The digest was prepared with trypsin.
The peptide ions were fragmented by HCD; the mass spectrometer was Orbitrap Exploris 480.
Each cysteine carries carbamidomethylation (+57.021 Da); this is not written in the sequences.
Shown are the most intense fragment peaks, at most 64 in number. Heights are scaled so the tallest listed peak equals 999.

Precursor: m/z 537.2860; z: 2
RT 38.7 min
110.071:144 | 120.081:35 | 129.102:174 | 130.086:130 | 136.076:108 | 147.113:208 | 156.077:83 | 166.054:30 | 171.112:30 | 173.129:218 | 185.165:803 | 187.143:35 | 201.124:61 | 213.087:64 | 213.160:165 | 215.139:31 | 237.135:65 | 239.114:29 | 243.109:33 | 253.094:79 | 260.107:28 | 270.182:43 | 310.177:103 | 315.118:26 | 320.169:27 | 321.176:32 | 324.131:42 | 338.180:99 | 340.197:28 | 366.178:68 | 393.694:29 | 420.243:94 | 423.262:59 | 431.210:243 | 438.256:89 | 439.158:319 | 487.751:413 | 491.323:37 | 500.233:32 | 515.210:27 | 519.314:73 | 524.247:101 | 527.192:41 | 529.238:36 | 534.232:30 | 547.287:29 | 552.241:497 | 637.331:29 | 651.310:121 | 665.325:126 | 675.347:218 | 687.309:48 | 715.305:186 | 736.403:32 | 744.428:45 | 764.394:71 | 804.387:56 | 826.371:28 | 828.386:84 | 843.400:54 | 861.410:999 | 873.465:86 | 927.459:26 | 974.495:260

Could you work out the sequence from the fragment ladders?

Precursor (2+) at m/z 537.2860: neutral mass 1072.557 Da.

In the y series, reading runs from the C-terminus and begins at water plus a proton (19.018):
y1 147.113: +128.095 = K
y2 310.177: +163.064 = Y
y3 423.262: +113.085 = L/I
y5 675.347: +252.085 = a gap, perhaps D + H
y6 804.387: +129.040 = E
y7 861.410: +57.023 = G
y8 974.495: +113.085 = L/I
The gap from the last y ion to the whole peptide (MH+) is 99.07, which corresponds to V

b series, read from the N-terminus, beginning at a proton (1.007):
b2 213.160: +212.153 = a gap, perhaps L/I + V
b3 270.182: +57.022 = G
b? 651.310: +381.128 = a gap of unknown composition
b? 764.394: +113.084 = L/I
b? 927.459: +163.065 = Y
(MH+ - H2O) less the final b ion: 128.10 = K

That gives VLGE[252.085 Da]LYK; these steps do not settle the rest. L is written for L/I.

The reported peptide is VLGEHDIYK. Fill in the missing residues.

252.085 Da is HD, whose residues add up to 252.086.
Its calculated mass is 1072.555 Da, and the precursor gives 1072.557.

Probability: 0.99
Peak assignments:
861.410 → y7+
185.165 → a2+
487.751 → y8++
439.158 → int GEHD
974.495 → y8+
431.210 → y7++
675.347 → y5+
147.113 → y1+
129.102 → y1-H2O+
213.160 → b2+
110.071 → immonium H
130.086 → y1-NH3+
651.310 → b6+
136.076 → immonium Y
310.177 → y2+
338.180 → y5++
253.094 → int HD
764.394 → b7+
366.178 → int HDI
423.262 → y3+
804.387 → y6+
843.400 → y7-H2O+
270.182 → b3+
324.131 → int GEH
529.238 → int HDIY
736.403 → a7+
171.112 → int LG
393.694 → y6-H2O++
927.459 → b8+